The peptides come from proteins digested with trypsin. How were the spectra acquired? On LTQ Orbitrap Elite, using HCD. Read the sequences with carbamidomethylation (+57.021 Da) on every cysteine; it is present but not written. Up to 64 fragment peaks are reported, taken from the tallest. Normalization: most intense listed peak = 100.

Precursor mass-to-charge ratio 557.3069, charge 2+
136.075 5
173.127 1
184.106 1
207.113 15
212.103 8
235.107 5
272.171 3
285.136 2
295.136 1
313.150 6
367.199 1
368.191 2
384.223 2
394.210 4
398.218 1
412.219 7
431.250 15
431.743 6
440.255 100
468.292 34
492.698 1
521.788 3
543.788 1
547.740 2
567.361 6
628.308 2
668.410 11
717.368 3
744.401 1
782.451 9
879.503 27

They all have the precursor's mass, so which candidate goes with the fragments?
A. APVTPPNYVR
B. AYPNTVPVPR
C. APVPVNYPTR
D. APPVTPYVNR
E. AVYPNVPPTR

B
Matching the b and y ions to the spectrum gives 1 for A, 9 for B, 1 for C, 1 for D and 1 for E.

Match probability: 0.99
Fragment ions:
136.075	immonium Y
184.106	int PN-CO
207.113	a2
212.103	int PN
235.107	b2
272.171	y2
313.150	int PNT
412.219	int PNTV
431.250	y8-H2O++
431.743	y8-NH3++
440.255	y8++
468.292	y4
521.788	y9++
567.361	y5
628.308	b6-H2O
668.410	y6
782.451	y7
879.503	y8